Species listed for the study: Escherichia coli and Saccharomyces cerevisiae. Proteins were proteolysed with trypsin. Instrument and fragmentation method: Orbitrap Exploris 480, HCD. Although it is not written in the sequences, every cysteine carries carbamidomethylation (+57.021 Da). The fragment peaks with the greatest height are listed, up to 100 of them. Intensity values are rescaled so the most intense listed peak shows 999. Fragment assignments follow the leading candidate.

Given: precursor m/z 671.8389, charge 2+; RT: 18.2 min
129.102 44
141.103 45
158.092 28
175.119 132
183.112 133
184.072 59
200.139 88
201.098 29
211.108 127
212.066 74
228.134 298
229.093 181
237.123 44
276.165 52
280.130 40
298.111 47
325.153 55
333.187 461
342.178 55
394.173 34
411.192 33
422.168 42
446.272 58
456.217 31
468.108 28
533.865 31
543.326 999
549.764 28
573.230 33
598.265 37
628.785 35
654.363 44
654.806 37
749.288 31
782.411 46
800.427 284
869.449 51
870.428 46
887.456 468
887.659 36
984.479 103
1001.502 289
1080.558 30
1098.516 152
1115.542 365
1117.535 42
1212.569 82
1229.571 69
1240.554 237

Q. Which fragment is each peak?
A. y1-NH3 158.092; y1 175.119; a2 200.139; int NN-CO 201.098; b2-NH3 211.108; b2 228.134; int NN 229.093; y2 276.165; b3-NH3 325.153; y3 333.187; b3 342.178; y4 446.272; b4 456.217; y5 543.326; y10-NH3²⁺ 549.764; y6-NH3 654.363; y7-H2O 782.411; y7 800.427; y8-H2O 869.449; y8-NH3 870.428; y8 887.456; y9-NH3 984.479; y9 1001.502; y10-NH3 1098.516; y10 1115.542; y11-NH3 1212.569; y11 1229.571

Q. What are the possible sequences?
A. LNNNSEQPIGTR
Match probability: 0.99